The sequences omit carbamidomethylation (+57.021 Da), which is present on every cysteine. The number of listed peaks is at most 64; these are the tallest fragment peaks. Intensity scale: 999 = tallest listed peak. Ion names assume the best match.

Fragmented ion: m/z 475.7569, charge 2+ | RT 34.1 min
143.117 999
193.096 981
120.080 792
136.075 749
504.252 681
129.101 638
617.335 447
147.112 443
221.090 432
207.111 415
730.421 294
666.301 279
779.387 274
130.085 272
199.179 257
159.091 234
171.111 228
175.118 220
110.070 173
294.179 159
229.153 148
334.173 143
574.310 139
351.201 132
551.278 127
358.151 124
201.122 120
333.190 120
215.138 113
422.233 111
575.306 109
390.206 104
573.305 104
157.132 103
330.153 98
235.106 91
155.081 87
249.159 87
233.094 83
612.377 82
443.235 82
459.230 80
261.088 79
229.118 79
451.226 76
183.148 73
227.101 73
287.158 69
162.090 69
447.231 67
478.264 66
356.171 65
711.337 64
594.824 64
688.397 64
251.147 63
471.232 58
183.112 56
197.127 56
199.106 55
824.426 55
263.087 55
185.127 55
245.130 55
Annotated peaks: 129.101 [y1-18] | 130.085 [y1-17] | 136.075 [imm(Y)] | 147.112 [y1] | 159.091 [imm(W)] | 193.096 [a2] | 221.090 [b2] | 333.190 [y2] | 334.173 [b3] | 390.206 [y3] | 447.231 [y4] | 504.252 [y5] | 617.335 [y6] | 730.421 [y7]
Possible identities:
- GYLIGGGWK (0.99)
Modified residues: none; Calculated monoisotopic mass: 949.5022 Da; Precursor mass error: -3.1 ppm; Share of listed intensity explained: 44%; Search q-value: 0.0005; Neutral mass: 949.499 Da; Residues the ladder does not order: G1-Y2

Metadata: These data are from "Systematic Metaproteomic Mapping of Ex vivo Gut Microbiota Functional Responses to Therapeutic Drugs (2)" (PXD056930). The peptides come from proteins digested with trypsin. The fragmentation method was HCD, and the measurements were made on Orbitrap Exploris 480.